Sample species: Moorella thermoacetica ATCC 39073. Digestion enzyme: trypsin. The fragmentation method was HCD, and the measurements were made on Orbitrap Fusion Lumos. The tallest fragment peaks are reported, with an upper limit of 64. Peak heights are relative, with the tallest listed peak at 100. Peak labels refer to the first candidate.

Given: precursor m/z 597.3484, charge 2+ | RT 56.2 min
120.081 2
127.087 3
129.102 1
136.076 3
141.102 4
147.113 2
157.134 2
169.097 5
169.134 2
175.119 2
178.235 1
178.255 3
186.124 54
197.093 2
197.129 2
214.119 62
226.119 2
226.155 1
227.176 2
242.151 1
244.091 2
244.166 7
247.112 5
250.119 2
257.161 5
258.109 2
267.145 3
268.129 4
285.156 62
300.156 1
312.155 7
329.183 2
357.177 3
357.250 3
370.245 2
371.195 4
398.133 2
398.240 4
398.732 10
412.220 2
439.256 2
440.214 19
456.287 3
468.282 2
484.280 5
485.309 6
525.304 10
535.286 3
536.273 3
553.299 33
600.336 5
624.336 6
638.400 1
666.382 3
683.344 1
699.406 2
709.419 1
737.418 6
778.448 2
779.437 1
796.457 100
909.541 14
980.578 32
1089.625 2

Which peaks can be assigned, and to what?
y1 147.11
y2 244.17
y3 357.25
y4 485.31
y5 600.34
y6 699.41
y7 796.46
y7^2+ 398.73
y8 909.54
y9 980.58
b2 214.12
b3 285.16
b4 398.24
y1-H2O 129.10
y2-H2O 226.16
y4-NH3 468.28
y7-H2O 778.45
y7-NH3 779.44
b2-NH3 197.09
b3-H2O 267.15
b3-NH3 268.13
a2 186.12
a3 257.16
a4 370.25
int. PV-CO 169.13
int. PV 197.13
int. QL 242.15
int. DQ 244.09
int. PVD 312.16
int. DQL 357.18
int. PVDQ 440.21
int. PVDQL 553.30

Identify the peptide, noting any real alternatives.
  NVAIPVDQLPK | high

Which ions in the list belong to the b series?
b2, b3 and b4.

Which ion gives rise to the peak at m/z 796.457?
The ion at m/z 796.457 is y7, corresponding to the last 7 residues (PVDQLPK), charge 1+.